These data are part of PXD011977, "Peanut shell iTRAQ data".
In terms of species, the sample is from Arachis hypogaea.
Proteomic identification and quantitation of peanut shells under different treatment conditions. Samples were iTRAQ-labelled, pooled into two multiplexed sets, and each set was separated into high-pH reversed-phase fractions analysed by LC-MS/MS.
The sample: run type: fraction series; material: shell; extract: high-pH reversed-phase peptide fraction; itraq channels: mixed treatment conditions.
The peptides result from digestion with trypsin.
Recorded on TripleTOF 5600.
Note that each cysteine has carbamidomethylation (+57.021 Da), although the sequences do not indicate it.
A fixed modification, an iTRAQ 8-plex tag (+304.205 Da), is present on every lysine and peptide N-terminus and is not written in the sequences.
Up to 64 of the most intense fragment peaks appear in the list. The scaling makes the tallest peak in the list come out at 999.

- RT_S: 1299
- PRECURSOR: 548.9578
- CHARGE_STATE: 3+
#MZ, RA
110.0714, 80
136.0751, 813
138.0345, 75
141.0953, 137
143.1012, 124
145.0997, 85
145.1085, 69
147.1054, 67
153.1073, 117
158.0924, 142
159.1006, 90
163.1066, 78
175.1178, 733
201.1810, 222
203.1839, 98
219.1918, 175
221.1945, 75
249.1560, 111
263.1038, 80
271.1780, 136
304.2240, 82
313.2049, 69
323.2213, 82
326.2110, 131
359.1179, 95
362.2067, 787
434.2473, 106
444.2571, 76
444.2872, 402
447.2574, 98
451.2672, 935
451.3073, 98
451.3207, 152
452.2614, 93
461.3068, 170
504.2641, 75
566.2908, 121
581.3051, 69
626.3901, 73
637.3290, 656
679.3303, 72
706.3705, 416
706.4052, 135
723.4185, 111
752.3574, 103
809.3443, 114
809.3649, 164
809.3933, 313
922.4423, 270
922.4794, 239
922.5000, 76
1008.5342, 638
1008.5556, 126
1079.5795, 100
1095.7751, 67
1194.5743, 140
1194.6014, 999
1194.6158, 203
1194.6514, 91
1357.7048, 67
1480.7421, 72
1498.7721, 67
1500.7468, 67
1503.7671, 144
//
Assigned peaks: 175.12 [y1], 451.27 [y3], 566.29 [y4], 637.33 [y5], 752.36 [y6], 809.36 [y7], 922.48 [y8], 461.31 [b1], 723.42 [b3], 362.21 [b3^2], 447.26 [b5^2], 1008.53 [b6], 1079.58 [b7], 1194.60 [b8], 679.33 [b9^2], 158.09 [y1-NH3], 271.18 [y2-NH3], 434.25 [y3-NH3], 706.37 [b3-NH3], 263.10 [internal FD], 359.12 [internal GDAD], 136.08 [Y immonium]
Putative IDs:
- RFDLGDADYLR (0.99)
PTMs: only the fixed ones; Elemental formula: C66[13C]7H113N20[15N]O22; Monoisotopic mass: 1643.8574 Da; Precursor mass error: -3.6 ppm